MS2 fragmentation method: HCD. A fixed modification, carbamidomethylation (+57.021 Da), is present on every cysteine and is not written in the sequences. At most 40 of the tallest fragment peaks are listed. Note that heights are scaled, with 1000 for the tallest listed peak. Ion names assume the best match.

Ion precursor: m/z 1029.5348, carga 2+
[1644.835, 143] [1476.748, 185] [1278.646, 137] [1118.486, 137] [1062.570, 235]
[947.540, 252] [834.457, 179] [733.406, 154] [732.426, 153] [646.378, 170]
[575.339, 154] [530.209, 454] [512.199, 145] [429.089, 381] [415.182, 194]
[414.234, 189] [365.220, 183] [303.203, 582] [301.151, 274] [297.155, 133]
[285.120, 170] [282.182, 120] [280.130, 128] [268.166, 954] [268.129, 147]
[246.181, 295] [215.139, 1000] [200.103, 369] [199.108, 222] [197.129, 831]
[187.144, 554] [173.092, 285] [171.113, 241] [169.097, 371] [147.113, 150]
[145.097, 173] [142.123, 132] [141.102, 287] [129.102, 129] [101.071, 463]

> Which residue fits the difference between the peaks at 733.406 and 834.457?
A difference of 101.051 is observed; it matches threonine (T), residue mass 101.048.

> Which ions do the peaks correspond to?
147.113 y1 +K
246.181 y2 +V
575.339 y5 +TN(deam)I
646.378 y6 +A
733.406 y7 +S
834.457 y8 +T
947.540 y9 +L
1062.570 y10 +D
1278.646 y12 +SE
1476.748 y14 +PT
1644.835 y16 +PA
215.139 b2 +LT
414.234 b4 +AQ
129.102 y1-H2O
197.129 b2-H2O
268.166 b3-H2O
187.144 a2
141.102 internal-PA-CO
145.097 internal-TA-CO
169.097 internal-PA
171.113 internal-PT-CO
173.092 internal-TA
199.108 internal-PT
200.103 internal-AQ
297.155 internal-AQP
301.151 internal-TAQ
415.182 internal-PTSE
530.209 internal-PTSED
101.071 immonium Q

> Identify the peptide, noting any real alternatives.
LTAQPAPTSEDLTSATN(deam)IVK (99%)